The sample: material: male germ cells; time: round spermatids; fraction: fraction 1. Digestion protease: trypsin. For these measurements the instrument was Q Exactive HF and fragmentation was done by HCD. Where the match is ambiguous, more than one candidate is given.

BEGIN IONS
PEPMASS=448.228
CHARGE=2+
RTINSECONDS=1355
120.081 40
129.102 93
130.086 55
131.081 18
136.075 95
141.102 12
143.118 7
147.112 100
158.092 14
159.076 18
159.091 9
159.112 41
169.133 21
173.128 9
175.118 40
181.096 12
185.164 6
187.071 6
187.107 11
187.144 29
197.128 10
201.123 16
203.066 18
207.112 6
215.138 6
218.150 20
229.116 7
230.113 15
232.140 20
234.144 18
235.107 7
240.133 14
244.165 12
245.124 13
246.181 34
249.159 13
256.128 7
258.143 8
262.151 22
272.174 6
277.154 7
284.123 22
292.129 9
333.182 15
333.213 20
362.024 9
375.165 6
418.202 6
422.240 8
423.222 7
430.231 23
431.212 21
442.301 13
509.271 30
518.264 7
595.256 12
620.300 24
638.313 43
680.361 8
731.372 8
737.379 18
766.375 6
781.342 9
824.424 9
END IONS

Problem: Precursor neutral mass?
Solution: Neutral mass: 894.441 Da; formula: (m/z − 1.00728) × 2.

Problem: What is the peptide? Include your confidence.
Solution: ASVESGFAK
Conf.: 0.99

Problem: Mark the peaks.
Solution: y1 +K = 147.112; y2 +A = 218.150; y4 +GF = 422.240; y5 +S = 509.271; y6 +E = 638.313; y7 +V = 737.379; b2 +AS = 159.076; b3 +V = 258.143; y1-H2O = 129.102; y1-NH3 = 130.086; y2-NH3 = 201.123; y6-H2O = 620.300; b3-H2O = 240.133; a2 = 131.081; int(SGF) = 292.129; imm(F) = 120.081

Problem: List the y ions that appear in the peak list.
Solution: y1, y2, y4, y5, y6 and y7.

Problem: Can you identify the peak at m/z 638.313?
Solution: That's y6 at m/z 638.313, in other words the last 6 residues (ESGFAK), charge 1+.